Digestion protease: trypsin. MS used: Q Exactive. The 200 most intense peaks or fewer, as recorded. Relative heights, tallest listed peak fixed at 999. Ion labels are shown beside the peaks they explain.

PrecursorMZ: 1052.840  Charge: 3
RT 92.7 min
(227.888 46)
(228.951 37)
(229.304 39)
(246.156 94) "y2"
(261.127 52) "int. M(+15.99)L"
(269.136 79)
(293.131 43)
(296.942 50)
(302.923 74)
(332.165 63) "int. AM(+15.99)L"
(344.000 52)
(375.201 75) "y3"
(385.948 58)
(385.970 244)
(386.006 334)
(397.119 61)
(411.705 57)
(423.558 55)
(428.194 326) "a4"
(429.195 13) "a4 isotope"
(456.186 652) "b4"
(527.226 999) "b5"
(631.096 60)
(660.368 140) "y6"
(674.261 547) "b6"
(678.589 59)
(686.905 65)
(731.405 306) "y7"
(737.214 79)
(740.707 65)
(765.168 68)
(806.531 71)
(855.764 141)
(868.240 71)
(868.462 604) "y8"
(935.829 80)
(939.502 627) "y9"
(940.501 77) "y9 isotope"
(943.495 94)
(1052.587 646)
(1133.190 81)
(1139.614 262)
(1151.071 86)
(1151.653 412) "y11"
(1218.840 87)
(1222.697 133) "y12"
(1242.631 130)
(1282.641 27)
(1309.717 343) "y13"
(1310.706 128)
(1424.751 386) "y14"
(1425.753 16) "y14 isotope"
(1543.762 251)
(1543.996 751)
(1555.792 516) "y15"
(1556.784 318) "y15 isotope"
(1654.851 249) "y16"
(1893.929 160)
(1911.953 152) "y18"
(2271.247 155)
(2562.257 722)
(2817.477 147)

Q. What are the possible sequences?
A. (-17.03)-QTGWAM(+15.99)LASNSVQEVMDSAVIAHAATLEAR, probability 99%

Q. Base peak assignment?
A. The ion b5 gives the peak at m/z 527.226; it corresponds to the first 5 residues (QTGWA), charge 1+.

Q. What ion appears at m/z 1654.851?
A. mz=1654.851; ion=y16; description=the last 16 residues (VMDSAVIAHAATLEAR), charge 1+